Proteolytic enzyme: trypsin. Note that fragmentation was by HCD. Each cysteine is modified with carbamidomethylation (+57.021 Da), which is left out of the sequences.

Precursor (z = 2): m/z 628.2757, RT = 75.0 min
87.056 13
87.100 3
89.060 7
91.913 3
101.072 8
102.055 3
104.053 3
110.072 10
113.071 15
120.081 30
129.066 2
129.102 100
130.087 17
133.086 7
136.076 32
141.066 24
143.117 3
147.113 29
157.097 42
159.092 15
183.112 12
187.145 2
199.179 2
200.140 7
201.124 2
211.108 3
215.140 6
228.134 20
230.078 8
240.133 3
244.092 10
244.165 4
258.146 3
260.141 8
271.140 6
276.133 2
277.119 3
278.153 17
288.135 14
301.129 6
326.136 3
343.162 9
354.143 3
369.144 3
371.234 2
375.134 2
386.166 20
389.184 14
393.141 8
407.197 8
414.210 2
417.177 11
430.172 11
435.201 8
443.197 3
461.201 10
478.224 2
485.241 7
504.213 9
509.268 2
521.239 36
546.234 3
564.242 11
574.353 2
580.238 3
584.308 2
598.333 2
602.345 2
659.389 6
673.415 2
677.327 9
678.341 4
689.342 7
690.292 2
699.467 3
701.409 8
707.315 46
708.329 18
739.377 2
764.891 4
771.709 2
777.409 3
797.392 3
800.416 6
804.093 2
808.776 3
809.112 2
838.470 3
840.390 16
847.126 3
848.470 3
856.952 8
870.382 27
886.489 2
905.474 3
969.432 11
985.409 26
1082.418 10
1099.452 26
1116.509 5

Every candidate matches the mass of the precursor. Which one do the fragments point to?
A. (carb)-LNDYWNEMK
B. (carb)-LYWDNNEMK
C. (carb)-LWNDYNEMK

Candidate A: (carb)-LNDYWNEMK. Matched ions (b and y): 11 for A, 6 for B and 6 for C.

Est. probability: 0.99
Annotation:
147.113	y1
278.153	y2
407.197	y3
521.239	y4
707.315	y5
870.382	y6
985.409	y7
1099.452	y8
157.097	b1
271.140	b2
386.166	b3
130.087	y1-NH3
260.141	y2-H2O
389.184	y3-H2O
504.213	y4-NH3
690.292	y5-NH3
1082.418	y8-NH3
369.144	b3-NH3
129.102	a1
230.078	internal ND
244.092	internal NE
301.129	internal WN
375.134	internal NEM
393.141	internal NDY
430.172	internal WNE
87.056	imm N
102.055	imm E
104.053	imm M
136.076	imm Y
159.092	imm W